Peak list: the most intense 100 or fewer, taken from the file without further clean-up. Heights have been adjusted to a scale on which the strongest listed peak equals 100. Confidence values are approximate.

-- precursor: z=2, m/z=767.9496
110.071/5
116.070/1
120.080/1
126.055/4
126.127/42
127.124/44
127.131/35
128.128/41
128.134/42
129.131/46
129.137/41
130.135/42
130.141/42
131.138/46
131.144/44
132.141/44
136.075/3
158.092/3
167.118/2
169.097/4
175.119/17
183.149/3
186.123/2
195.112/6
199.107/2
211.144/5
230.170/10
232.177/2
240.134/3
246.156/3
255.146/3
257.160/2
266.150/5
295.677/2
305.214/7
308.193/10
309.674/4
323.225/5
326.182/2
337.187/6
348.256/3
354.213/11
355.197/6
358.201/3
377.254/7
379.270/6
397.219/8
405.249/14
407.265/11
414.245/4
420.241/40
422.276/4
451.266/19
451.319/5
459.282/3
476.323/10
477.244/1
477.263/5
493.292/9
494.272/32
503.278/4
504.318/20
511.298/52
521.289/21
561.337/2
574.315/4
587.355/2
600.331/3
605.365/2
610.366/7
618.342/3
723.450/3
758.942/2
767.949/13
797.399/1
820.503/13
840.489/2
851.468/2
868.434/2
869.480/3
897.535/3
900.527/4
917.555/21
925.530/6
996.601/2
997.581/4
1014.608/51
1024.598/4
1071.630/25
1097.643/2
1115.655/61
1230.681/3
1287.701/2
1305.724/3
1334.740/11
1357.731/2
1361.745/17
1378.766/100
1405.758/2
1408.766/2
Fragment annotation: 126.127 -> reporter; 127.124 -> reporter; 127.131 -> reporter; 128.128 -> reporter; 128.134 -> reporter; 129.131 -> reporter; 129.137 -> reporter; 130.135 -> reporter; 130.141 -> reporter; 131.138 -> reporter; 131.144 -> reporter; 132.141 -> reporter; 158.092 -> y1-NH3; 167.118 -> int(PP-CO); 169.097 -> int(PA); 175.119 -> y1; 183.149 -> int(PL-CO); 195.112 -> int(PP); 199.107 -> int(TP); 211.144 -> int(PL); 240.134 -> int(PAA); 246.156 -> y2; 266.150 -> int(PPA); 305.214 -> intact tag; 337.187 -> int(PPAA); 397.219 -> y4-NH3; 405.249 -> int(PPPL); 407.265 -> int(PPLV); 414.245 -> y4; 420.241 -> b1; 459.282 -> y9^2; 493.292 -> a2; 494.272 -> y5-NH3; 503.278 -> b2-H2O; 504.318 -> int(PPPLV); 511.298 -> y5; 521.289 -> b2; 600.331 -> b3-H2O; 610.366 -> y6; 618.342 -> b3; 723.450 -> y7; 758.942 -> p-H2O^2; 767.949 -> p^2; 820.503 -> y8; 897.535 -> a6; 900.527 -> y9-NH3; 917.555 -> y9; 925.530 -> b6; 996.601 -> a7; 997.581 -> y10-NH3; 1014.608 -> y10; 1024.598 -> b7; 1097.643 -> y11-H2O; 1115.655 -> y11
Call: (tmtpro)-DTPPPLVPPAAR (prob. 99%)
Modified residues: a TMTpro tag on the N-terminus | Elemental formula: C64[13C]7H116N16[15N]2O19 | Calculated mass: 1533.8840 Da | Error: +0.4 ppm | Bonds covered: 10 of 11

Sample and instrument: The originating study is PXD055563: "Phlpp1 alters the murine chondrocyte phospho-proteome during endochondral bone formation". Sample origin: Mus musculus. The sample: material: chondrocytes; extract: total protein (unenriched); fraction: 01. Peptides were produced with trypsin as the protease. MS/MS acquired on Orbitrap Fusion Lumos.